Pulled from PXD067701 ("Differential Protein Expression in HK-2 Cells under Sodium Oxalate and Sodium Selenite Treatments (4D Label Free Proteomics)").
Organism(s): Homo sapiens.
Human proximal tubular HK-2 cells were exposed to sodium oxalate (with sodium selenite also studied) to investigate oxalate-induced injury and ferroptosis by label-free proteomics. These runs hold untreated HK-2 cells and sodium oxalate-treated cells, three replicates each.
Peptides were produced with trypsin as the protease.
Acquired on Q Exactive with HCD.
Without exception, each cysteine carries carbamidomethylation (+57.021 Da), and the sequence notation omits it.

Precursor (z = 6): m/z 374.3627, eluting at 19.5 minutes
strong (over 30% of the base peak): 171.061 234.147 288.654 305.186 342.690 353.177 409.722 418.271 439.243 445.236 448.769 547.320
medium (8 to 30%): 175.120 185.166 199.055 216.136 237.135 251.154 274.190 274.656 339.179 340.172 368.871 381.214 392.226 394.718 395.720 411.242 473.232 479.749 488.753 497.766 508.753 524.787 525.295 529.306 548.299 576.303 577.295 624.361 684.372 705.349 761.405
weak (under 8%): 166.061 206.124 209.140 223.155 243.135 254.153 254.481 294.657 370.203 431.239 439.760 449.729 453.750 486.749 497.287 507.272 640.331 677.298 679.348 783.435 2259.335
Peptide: QGIFHIHEACSSIHVNHVR, probability 90%
Modified residues: only the fixed ones
Monoisotopic mass: 2240.1021 Da
Precursor mass error: +13.5 ppm
Intensity explained: 14%
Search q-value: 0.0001
Species: Homo sapiens
Observed mass: 2240.133 Da
Order not fixed by the main ion series: Q1-E8, A9-C10, S11-I13
Fragment annotation: 381.214 y6++, 525.295 y4, 411.242 y3, 624.361 y5, 524.787 y9++, 175.120 y1, 274.190 y2, 508.753 b9-NH3++, 761.405 y6, 473.232 b8-NH3++, 206.124 y3++, 640.331 y11++, 254.481 y6+++, 679.348 b6-NH3